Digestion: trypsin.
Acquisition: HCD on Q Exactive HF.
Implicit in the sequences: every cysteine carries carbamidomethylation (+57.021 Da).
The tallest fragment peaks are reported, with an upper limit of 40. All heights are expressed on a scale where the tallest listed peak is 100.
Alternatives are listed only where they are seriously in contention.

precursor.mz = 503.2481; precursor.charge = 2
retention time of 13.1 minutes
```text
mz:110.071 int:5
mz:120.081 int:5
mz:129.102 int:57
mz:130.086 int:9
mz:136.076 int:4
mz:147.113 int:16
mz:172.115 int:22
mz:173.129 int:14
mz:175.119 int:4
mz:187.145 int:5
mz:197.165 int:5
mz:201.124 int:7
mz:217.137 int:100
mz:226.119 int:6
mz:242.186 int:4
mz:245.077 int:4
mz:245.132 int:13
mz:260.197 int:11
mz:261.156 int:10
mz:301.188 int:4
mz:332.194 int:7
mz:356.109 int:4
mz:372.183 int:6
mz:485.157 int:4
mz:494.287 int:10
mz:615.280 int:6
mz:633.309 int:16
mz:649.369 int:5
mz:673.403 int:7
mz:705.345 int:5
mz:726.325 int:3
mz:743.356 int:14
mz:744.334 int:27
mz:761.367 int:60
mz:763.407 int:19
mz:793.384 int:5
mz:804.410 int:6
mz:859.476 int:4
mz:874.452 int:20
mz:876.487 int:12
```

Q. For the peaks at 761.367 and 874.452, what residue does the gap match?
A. Subtraction gives 113.085, which matches the residue mass of leucine or isoleucine (L/I) (113.084).

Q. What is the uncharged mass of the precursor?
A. Mass (neutral) 1004.482 Da, computed as (m/z − 1.00728) × 2.

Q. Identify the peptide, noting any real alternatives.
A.
1. MIQEDELK	0.99

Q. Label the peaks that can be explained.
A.
| m/z | ion |
|---|---|
| 129.102 | y1-H2O |
| 130.086 | y1-NH3 |
| 147.113 | y1 |
| 217.137 | a2 |
| 245.077 | internal ED |
| 245.132 | b2 |
| 260.197 | y2 |
| 372.183 | y6-H2O²⁺ |
| 633.309 | y5 |
| 743.356 | y6-H2O |
| 744.334 | y6-NH3 |
| 761.367 | y6 |
| 874.452 | y7 |
Probable co-eluting peptide: KLNFAVANK [z=2] - b2 242.186, y2 261.156, y3 332.194, y6 649.369, b6 673.403, y7 763.407, y8 876.487